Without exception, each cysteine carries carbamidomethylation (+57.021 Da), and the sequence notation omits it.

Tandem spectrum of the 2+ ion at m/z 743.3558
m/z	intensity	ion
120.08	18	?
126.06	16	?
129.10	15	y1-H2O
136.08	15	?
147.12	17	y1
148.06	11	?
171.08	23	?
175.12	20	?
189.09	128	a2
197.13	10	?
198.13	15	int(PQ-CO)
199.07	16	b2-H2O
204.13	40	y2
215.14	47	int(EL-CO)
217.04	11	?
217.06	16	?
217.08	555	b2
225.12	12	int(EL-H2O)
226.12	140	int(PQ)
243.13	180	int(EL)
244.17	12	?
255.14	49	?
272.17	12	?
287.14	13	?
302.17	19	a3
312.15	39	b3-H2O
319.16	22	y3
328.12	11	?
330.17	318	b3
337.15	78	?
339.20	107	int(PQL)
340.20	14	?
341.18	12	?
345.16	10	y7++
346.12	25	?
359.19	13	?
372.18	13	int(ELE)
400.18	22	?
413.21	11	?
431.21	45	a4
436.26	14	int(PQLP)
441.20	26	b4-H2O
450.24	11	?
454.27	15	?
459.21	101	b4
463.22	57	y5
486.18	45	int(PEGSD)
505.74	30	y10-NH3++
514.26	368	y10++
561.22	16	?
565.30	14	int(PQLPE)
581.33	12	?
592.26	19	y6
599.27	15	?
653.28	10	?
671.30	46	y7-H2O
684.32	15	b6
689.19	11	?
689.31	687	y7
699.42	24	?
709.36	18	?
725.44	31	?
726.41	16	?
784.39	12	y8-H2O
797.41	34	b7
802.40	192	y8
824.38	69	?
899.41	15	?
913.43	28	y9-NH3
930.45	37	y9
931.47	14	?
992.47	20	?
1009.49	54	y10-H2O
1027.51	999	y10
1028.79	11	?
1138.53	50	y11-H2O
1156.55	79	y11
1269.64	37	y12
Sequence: SELEPQLPEGSDGK
Confidence: near certain, 99%
Mods: none; Molecular formula: C62H100N16O26; Calculated mass: 1484.6995 Da; Precursor mass error: -1.6 ppm; Explained intensity: 87%; Bonds covered: 11 of 13; Source protein: DNA, SC103 (AO090103000485, Q2TXX0); Position in protein: 139-152; Protein's organism: Aspergillus oryzae; Observed mass: 1484.697 Da

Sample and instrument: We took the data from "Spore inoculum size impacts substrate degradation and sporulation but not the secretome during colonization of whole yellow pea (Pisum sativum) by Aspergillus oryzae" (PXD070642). Species listed for the study: Lathyrus oleraceus and Aspergillus oryzae RIB40. Conditions of this sample: material: aqueous extract of colonized pea; time: 7 days; medium: whole yellow pea (solid-state fermentation). Protease: trypsin. MS/MS acquired on Orbitrap Exploris 480.